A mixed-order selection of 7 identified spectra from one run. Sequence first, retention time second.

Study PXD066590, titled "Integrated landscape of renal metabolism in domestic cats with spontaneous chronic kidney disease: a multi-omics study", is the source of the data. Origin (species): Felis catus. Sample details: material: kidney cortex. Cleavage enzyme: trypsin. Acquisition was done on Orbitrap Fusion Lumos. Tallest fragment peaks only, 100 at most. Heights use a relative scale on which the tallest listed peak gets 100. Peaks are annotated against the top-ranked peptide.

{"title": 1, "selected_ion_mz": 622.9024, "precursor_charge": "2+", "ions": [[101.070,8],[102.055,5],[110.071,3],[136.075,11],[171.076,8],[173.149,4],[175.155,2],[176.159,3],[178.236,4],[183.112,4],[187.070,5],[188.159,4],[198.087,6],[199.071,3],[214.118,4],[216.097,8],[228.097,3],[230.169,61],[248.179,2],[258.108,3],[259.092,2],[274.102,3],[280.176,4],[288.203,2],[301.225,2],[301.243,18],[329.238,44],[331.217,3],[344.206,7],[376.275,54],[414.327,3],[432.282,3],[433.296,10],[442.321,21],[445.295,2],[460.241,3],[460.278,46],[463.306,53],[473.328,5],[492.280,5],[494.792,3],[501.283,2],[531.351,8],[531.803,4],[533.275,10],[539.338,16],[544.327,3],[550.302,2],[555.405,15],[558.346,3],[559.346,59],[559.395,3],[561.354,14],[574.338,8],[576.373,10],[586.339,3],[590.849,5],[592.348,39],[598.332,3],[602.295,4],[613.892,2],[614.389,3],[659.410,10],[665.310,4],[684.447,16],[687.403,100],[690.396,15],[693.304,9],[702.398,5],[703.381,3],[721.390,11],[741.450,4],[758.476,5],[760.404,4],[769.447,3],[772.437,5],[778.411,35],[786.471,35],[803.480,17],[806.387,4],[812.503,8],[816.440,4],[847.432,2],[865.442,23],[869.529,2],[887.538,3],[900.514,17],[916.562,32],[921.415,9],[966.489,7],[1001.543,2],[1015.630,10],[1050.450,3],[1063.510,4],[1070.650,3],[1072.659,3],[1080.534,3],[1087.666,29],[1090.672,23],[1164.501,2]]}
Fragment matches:
  376.28 y1
  433.30 y2
  561.35 y3
  690.40 y4
  803.48 y5
  916.56 y6
  329.24 b1
  442.32 b2
  555.41 b3
  684.45 b4
  812.50 b5
  869.53 b6
  544.33 y3-17
  301.24 a1
  414.33 a2
  613.89 precursor-18(2+)
  614.39 precursor-17(2+)
  101.07 Q immonium
  102.06 E immonium
  230.17 tag ion
Proposed sequence: (tmt)-VLLEQGK(tmt) - confident
RT (min): 62.1

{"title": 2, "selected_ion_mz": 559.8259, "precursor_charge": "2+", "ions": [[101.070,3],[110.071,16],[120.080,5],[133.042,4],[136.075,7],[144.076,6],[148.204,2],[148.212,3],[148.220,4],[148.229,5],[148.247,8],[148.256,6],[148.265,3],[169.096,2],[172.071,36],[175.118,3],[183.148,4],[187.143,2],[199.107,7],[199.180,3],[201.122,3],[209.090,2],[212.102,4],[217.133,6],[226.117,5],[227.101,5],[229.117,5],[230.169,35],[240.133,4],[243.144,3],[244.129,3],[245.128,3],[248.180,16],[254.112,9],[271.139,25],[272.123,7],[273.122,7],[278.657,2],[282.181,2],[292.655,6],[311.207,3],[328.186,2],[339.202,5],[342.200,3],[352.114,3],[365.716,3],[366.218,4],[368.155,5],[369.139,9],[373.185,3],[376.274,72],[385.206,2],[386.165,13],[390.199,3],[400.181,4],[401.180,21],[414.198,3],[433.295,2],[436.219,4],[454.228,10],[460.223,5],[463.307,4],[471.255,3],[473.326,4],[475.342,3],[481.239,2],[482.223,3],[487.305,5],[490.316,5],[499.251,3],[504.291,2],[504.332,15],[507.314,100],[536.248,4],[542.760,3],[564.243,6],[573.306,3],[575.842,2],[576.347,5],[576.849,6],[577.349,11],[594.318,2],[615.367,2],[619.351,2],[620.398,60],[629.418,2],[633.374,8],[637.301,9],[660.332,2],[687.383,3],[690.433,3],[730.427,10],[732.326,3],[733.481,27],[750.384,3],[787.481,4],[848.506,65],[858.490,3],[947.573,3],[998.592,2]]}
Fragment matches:
  376.27 y1
  507.31 y2
  620.40 y3
  733.48 y4
  848.51 y5
  947.57 y6
  172.07 b2
  271.14 b3
  386.17 b4
  499.25 b5
  254.11 b3-17
  368.16 b4-18
  369.14 b4-17
  481.24 b5-18
  482.22 b5-17
  594.32 b6-18
  144.08 a2
  243.14 a3
  471.26 a5
  201.12 internal DL-28
  229.12 internal DL
  272.12 internal GVD
  328.19 internal VDL
  342.20 internal DLL
  385.21 internal GVDL
  230.17 tag ion
Proposed sequence: NGVDLLMK(tmt) - confident
RT (min): 83.9

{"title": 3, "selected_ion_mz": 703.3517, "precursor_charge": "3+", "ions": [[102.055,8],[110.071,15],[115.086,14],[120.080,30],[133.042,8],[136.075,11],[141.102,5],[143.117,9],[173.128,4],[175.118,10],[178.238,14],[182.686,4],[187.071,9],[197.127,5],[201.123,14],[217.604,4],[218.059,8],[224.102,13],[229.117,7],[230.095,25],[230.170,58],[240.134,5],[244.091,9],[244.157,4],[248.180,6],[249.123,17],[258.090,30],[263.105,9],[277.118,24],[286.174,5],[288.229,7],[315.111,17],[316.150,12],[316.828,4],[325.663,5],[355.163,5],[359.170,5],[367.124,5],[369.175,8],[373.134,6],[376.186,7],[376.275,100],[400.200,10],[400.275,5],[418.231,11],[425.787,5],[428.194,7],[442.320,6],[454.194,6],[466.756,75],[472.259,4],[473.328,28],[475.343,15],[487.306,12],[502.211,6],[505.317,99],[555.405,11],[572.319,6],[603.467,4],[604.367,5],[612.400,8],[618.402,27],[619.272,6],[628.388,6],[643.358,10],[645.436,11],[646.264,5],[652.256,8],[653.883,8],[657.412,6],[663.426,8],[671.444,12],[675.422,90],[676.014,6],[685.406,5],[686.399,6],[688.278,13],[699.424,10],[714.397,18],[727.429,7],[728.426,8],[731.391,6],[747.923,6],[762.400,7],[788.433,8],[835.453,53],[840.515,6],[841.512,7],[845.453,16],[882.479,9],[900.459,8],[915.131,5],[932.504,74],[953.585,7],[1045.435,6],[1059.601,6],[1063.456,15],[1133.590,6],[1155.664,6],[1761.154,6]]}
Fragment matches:
  376.28 y1
  505.32 y2
  618.40 y3
  675.42 y4
  835.45 y5
  418.23 y5(2+)
  932.50 y6
  466.76 y6(2+)
  277.12 b2
  376.19 b3
  619.27 b6
  1063.46 b10
  487.31 y2-18
  244.16 y2-18(2+)
  657.41 y4-18
  249.12 a2
  173.13 internal SL-28
  187.07 internal GE
  201.12 internal SL
  218.06 internal C(cam)G
  229.12 internal EV
  230.10 internal PC(cam)-28
  244.09 internal GEG
  258.09 internal PC(cam)
  315.11 internal PC(cam)G
  316.15 internal SLD
  373.13 internal GEGE
  428.19 internal LPC(cam)G
  102.06 E immonium
  120.08 F immonium
  133.04 C(cam) immonium
  230.17 tag ion
Proposed sequence: FEVGEGESLDLPC(cam)GLEK(tmt) - confident
RT (min): 131.0

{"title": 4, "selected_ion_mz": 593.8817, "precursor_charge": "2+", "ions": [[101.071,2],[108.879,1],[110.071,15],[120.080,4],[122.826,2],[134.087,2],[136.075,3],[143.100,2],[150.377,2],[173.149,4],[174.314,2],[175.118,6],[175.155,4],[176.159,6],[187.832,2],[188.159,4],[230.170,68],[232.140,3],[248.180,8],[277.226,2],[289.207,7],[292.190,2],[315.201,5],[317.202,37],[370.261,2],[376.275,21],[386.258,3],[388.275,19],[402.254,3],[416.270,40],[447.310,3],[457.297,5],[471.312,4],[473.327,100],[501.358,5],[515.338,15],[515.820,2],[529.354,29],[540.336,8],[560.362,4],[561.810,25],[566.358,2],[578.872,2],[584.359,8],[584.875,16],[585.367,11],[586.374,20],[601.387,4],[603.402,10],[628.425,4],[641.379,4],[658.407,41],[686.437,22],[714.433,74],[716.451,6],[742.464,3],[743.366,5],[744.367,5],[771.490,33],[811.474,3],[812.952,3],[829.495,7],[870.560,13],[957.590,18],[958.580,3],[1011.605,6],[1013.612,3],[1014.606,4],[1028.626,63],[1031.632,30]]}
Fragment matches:
  376.28 y1
  473.33 y2
  601.39 y3
  658.41 y4
  771.49 y5
  870.56 y6
  317.20 b1
  416.27 b2
  529.35 b3
  586.37 b4
  714.43 b5
  584.36 y3-17
  641.38 y4-17
  289.21 a1
  388.28 a2
  501.36 a3
  686.44 a5
  584.88 precursor-18(2+)
  585.37 precursor-17(2+)
  101.07 Q immonium
  230.17 tag ion
Proposed sequence: (tmt)-SVLGQPK(tmt) - confident
RT (min): 36.5

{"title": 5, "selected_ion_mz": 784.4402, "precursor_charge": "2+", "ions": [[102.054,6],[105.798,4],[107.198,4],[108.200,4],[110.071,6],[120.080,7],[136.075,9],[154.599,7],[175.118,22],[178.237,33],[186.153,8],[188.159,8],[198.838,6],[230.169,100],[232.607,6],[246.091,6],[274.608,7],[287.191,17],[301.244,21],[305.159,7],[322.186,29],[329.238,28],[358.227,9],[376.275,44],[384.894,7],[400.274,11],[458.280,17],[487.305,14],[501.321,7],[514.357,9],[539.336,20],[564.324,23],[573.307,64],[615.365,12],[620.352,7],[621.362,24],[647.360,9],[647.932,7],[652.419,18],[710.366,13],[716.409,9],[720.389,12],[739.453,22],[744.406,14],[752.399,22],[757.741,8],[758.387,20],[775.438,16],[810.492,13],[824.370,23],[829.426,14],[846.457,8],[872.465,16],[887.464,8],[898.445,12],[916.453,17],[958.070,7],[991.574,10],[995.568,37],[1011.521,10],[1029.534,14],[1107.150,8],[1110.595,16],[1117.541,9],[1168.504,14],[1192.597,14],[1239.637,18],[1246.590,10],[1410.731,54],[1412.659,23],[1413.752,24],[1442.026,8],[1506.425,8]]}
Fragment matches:
  376.28 y1
  539.34 y2
  652.42 y3
  739.45 y4
  810.49 y5
  995.57 y7
  1110.60 y8
  1239.64 y9
  329.24 b1
  458.28 b2
  573.31 b3
  758.39 b5
  829.43 b6
  916.45 b7
  1029.53 b8
  1192.60 b9
  898.45 b7-18
  1011.52 b8-18
  301.24 a1
  775.44 precursor-18(2+)
  102.05 E immonium
  136.08 Y immonium
  230.17 tag ion
Proposed sequence: (tmt)-VEN(deam)GQASLYK(tmt) - confident
RT (min): 55.4

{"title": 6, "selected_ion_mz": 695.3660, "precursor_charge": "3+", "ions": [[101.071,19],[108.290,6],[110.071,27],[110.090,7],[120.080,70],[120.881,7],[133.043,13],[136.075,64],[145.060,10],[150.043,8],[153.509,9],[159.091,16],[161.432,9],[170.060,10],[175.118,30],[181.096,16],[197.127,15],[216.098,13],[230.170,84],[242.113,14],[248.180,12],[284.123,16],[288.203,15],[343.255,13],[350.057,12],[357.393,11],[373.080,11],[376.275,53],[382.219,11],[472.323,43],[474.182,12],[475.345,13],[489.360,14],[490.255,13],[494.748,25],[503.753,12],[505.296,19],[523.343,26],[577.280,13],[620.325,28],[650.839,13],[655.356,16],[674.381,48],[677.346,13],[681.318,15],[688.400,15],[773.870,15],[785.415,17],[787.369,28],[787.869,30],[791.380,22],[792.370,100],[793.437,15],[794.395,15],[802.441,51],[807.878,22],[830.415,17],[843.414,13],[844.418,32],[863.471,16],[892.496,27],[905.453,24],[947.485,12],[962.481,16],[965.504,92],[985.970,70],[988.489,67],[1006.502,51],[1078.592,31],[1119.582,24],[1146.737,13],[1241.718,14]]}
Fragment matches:
  175.12 y1
  288.20 y2
  472.32 y4
  674.38 y6
  802.44 y7
  965.50 y8
  1078.59 y9
  505.30 b2
  620.33 b3
  677.35 b4
  792.37 b5
  905.45 b6
  1006.50 b7
  1119.58 b8
  785.42 y7-17
  947.49 y8-18
  988.49 b7-18
  216.10 internal QS
  101.07 Q immonium
  120.08 F immonium
  136.08 Y immonium
  230.17 tag ion
Proposed sequence: (tmt)-FQDGDLTLYQSN(deam)AILR - confident
RT (min): 140.6

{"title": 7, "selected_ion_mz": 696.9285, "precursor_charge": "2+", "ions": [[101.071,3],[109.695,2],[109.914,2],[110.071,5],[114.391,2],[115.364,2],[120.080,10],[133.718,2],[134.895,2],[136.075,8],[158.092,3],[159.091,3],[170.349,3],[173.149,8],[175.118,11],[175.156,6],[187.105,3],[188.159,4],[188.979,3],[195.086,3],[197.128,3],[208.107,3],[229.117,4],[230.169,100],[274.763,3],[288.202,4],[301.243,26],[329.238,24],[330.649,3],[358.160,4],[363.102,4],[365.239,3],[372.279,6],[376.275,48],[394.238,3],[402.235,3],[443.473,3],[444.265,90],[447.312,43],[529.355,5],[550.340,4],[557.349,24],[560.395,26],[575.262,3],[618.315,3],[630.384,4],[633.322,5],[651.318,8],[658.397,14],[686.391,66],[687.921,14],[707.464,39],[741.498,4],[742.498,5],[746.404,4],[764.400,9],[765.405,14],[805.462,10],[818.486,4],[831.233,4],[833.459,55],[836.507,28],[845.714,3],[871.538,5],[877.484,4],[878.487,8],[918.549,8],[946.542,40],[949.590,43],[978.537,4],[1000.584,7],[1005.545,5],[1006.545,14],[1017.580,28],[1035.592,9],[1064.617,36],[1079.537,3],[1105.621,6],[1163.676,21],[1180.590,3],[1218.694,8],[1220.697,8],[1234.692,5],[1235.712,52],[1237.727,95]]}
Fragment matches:
  376.28 y1
  447.31 y2
  560.40 y3
  707.46 y4
  836.51 y5
  949.59 y6
  1064.62 y7
  329.24 b1
  444.27 b2
  557.35 b3
  686.39 b4
  833.46 b5
  946.54 b6
  1017.58 b7
  301.24 a1
  529.36 a3
  658.40 a4
  805.46 a5
  918.55 a6
  687.92 precursor-18(2+)
  229.12 internal DL
  358.16 internal DLE
  120.08 F immonium
  230.17 tag ion
Proposed sequence: (tmt)-VDLEFLAK(tmt) - confident
RT (min): 138.2